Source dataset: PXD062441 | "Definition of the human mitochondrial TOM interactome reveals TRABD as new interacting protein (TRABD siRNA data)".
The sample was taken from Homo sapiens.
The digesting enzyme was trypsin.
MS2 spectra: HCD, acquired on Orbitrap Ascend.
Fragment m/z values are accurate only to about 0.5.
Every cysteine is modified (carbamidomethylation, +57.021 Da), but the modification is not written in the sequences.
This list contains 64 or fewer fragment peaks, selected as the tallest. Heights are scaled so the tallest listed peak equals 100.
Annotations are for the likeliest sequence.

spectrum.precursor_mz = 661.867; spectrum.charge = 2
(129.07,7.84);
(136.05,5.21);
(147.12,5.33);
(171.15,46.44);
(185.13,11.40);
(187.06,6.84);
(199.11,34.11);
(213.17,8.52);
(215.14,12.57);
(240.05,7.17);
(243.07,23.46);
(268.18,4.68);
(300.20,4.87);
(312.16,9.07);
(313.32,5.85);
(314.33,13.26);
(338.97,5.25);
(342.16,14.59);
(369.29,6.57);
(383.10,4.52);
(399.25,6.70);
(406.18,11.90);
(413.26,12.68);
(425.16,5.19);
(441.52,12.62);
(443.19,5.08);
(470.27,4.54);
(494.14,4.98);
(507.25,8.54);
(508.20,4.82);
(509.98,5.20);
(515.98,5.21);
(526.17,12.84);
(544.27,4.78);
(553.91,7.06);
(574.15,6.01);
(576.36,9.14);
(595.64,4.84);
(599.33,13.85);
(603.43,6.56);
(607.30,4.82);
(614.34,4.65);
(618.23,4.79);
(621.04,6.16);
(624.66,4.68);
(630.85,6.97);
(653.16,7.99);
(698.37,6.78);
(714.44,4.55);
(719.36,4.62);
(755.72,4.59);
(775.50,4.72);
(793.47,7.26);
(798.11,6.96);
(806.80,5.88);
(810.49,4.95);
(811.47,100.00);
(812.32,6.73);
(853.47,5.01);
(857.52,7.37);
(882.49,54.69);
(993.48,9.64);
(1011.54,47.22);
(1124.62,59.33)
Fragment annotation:
- 268.18: y2
- 369.29: y3
- 470.27: y4
- 599.33: y5
- 714.44: y6
- 811.47: y7
- 406.18: y7²⁺
- 882.49: y8
- 1011.54: y9
- 1124.62: y10
- 199.11: b2
- 312.16: b3
- 853.47: b8
- 793.47: y7-H2O
- 993.48: y9-H2O
- 171.15: a2
- 413.26: a4
- 812.32: y7+i
Top hit: VVLEAPDETTLK[Label:13C(6)15N(2)]
Confidence: confident
Not ruled out: none found
Modified residues: a heavy SILAC label on K12 | Intensity explained: 57% | Bond coverage: 9 of 11 | Source protein: Putative peptidyl-tRNA hydrolase PTRHD1 (PTRHD1, Q6GMV3) | Residues: 81-92 | Protein's organism: Homo sapiens | Order not shown by the fragments: L11-K12